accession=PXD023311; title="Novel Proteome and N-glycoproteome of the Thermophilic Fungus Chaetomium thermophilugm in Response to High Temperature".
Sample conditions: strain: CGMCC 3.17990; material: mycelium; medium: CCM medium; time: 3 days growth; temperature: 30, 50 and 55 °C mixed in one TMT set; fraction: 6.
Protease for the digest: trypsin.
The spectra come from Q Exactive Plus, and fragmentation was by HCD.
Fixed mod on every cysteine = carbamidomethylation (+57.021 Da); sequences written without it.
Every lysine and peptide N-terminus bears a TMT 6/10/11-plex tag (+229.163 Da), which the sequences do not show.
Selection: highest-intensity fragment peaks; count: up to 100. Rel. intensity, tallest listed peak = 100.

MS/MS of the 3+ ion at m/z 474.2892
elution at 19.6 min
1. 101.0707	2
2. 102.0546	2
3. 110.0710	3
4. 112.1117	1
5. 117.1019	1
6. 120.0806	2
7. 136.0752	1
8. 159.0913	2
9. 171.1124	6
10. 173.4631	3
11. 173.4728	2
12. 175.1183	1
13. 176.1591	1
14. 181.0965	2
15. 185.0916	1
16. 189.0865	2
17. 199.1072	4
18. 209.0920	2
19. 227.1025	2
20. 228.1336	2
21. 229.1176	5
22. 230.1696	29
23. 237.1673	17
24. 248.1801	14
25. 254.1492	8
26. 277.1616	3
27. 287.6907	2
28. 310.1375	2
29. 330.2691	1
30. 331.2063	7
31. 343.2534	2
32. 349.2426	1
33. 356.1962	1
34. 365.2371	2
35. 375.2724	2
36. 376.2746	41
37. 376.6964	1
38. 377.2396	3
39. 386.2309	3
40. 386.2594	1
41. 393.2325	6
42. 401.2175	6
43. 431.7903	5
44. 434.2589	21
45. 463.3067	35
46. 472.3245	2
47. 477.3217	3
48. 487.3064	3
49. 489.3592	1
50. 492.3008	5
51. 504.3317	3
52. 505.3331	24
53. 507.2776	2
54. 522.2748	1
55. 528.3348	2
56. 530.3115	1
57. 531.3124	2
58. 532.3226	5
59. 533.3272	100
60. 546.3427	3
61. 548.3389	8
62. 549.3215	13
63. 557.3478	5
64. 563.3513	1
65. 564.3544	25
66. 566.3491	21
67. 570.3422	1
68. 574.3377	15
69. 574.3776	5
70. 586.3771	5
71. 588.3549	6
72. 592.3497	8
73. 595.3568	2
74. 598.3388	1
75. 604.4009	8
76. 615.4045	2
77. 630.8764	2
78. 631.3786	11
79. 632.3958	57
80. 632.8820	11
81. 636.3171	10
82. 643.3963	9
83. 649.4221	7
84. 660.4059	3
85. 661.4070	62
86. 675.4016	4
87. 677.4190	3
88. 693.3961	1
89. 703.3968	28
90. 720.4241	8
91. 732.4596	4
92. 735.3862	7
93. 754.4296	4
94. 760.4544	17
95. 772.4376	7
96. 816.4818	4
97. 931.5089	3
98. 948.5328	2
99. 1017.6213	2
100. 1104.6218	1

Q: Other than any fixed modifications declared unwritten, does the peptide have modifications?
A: The answer is no.

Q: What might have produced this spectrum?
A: FGVVQPTSK
Reliability: confident, 99%
Other candidates: nothing close

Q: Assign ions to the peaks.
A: immonium Q = 101.0707, immonium F = 120.0806, internal-PT-28 = 171.1124, internal-PT-18 = 181.0965, internal-TS = 189.0865, internal-PT = 199.1072, internal-VQ = 228.1336, whole tag = 230.1696, y4^2 = 331.2063, a1 = 349.2426, y1 = 376.2746, b1 = 377.2396, y5-18^2 = 386.2309, b2 = 434.2589, y2 = 463.3067, a3 = 505.3331, b3 = 533.3272, y3-18 = 546.3427, y3 = 564.3544, a4 = 604.4009, b4 = 632.3958, y4-18 = 643.3963, y4 = 661.4070, a5 = 732.4596, b5 = 760.4544, y5-17 = 772.4376

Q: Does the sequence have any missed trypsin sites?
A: No.